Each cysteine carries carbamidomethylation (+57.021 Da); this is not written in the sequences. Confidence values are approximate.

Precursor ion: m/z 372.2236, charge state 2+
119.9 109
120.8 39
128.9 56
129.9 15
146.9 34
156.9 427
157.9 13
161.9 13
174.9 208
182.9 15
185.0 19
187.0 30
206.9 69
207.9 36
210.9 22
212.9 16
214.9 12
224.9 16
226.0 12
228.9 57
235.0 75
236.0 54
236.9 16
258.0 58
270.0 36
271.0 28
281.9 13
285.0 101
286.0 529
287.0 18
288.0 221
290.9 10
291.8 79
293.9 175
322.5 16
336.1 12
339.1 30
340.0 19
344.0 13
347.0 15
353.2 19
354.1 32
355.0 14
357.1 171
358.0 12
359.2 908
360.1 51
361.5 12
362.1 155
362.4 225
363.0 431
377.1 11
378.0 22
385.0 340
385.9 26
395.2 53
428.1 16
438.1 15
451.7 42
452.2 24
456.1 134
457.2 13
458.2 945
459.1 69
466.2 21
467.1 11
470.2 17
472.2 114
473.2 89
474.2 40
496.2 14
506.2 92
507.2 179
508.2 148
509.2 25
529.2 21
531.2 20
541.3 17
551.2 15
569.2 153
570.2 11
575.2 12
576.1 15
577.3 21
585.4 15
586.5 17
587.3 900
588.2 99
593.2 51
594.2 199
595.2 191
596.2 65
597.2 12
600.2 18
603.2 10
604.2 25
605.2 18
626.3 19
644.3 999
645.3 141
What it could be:
* VGEVAIR (confidence 99%)
Formula: C32H58N10O10 | Error: -1.5 ppm | Share of listed intensity explained: 66% | Cleavages seen: 6 of 6
Peak assignments: b2+ (156.9); y1+ (174.9); a3+ (258.0); b3+ (286.0); y2+ (288.0); a4+ (357.1); y3+ (359.2); y3+ isotope (360.1); p-H2O++ (363.0); b4+ (385.0); b4+ isotope (385.9); b5+ (456.1); b5+ isotope (457.2); y4+ (458.2); y4+ isotope (459.1); b6+ (569.2); y5+ (587.3); y5+ isotope (588.2); y6+ (644.3); y6+ isotope (645.3)

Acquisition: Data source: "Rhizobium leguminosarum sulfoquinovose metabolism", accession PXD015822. The specimen is from Rhizobium cf. leguminosarum. Sample conditions: material: whole cell lysate; treatment: sulfoquinovose. The enzyme used for digestion was trypsin. The instrument was LTQ Orbitrap Elite, and the fragmentation method was CID. Expect fragment mass errors of up to 0.5 m/z.